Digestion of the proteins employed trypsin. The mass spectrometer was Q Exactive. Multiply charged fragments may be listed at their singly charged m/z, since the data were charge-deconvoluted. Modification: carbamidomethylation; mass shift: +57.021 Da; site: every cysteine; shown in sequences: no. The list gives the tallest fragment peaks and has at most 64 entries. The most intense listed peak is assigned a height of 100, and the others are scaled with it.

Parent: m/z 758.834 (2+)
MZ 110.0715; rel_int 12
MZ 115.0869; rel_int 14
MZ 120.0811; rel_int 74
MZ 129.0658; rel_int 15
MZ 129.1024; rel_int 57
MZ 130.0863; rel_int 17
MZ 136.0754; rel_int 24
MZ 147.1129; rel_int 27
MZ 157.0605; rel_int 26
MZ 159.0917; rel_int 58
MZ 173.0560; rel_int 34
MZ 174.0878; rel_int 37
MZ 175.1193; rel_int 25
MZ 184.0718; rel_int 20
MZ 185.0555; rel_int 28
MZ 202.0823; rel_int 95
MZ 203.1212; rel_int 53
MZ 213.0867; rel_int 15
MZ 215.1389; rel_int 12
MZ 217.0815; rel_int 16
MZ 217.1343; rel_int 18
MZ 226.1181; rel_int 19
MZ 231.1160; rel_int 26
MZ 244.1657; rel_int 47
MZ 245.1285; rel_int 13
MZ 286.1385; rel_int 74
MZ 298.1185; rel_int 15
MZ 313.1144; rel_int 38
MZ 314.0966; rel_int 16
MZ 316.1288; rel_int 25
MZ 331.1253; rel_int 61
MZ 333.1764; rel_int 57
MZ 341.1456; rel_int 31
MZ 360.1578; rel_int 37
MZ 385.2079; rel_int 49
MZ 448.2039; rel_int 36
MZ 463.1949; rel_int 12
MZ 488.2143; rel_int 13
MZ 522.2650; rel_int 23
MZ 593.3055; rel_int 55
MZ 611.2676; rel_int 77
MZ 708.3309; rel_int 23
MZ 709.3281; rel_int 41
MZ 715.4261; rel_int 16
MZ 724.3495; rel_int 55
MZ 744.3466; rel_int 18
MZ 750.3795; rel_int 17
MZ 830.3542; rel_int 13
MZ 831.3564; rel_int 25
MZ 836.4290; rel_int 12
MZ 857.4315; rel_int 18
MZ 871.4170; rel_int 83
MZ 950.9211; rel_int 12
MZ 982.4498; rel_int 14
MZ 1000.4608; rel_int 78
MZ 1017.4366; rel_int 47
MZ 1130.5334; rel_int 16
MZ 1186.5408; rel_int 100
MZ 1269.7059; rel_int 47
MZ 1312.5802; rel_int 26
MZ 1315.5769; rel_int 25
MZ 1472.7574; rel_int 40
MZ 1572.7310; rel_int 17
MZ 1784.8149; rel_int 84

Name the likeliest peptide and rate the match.
- NSEWEFLYDGEK [99%]

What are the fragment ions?
147.1129,y1
333.1764,y3
448.2039,y4
611.2676,y5
724.3495,y6
871.4170,y7
1000.4608,y8
1186.5408,y9
1315.5769,y10
202.0823,b2
331.1253,b3
129.1024,y1-H2O
130.0863,y1-NH3
982.4498,y8-H2O
184.0718,b2-H2O
185.0555,b2-NH3
313.1144,b3-H2O
314.0966,b3-NH3
174.0878,a2
173.0560,internal-DG
217.0815,internal-SE
298.1185,internal-EW-H2O
316.1288,internal-EW
463.1949,internal-WEF
120.0811,immonium F
136.0754,immonium Y
159.0917,immonium W

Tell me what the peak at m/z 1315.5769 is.
At m/z 1315.5769: y10, corresponding to the last 10 residues (EWEFLYDGEK), charge 1+.

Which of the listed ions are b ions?
b2 and b3.

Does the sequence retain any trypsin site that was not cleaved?
No, none.

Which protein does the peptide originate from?
ADP-ribosylhydrolase ARH1 (NEMVEDRAFT_v1g235880, A7SS51), residues 21 to 32.